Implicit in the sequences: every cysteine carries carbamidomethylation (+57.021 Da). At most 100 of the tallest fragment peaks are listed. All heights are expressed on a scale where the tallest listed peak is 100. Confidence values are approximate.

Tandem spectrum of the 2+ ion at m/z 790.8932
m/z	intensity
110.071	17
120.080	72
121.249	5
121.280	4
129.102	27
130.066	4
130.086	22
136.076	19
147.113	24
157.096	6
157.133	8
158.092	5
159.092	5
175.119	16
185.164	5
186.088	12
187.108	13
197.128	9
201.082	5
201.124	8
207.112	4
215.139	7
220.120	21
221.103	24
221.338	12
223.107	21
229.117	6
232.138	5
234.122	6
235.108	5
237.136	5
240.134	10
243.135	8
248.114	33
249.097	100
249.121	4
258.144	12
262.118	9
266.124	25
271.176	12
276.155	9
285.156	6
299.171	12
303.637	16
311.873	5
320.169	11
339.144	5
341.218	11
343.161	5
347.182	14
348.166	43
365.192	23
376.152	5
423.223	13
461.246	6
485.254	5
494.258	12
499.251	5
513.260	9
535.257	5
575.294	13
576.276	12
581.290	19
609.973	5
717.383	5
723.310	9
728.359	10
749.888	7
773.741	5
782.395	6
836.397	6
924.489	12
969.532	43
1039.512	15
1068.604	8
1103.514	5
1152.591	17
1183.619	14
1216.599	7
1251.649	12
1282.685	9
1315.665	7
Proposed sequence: QHVLDM[Oxidation]LFSAFEK
Probability: 0.99
Mass error: +0.9 ppm | Share of listed intensity explained: 57% | Bond coverage: 9 of 12 | From protein: General transcription factor IIF subunit 2 (GTF2F2, P13984) | Position in protein: 181-193 | Neutral mass: 1579.772 Da | Order not shown by the fragments: Q1-H2, D5-L7
Labelled peaks:
mz,ion
249.097,b2-17
120.080,immonium F
348.166,b3-17
248.114,b2-18
129.102,y1-18
266.124,b2
147.113,y1
365.192,b3
130.086,y1-17
581.290,y5
110.071,immonium H
1152.591,y10-64
1039.512,y9-64
347.182,b3-18
575.294,b5-18
423.223,y3
494.258,y4
258.144,y2-18
576.276,b5-17
728.359,y6
723.310,b6-17
276.155,y2
201.124,internal-LD-28
1216.599,y10
1315.665,y11
836.397,b7-17
229.117,internal-LD
461.246,b4-17
235.108,internal-FS
1103.514,y9
237.136,internal-HV
376.152,internal-LDM[Oxidation]
535.257,b9-18^2+
207.112,internal-FS-28

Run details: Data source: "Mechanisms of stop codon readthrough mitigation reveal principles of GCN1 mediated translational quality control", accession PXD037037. Organisms in this study: Caenorhabditis elegans and Homo sapiens. Proteins were digested with trypsin. Spectra from Q Exactive HF, fragmentation method HCD.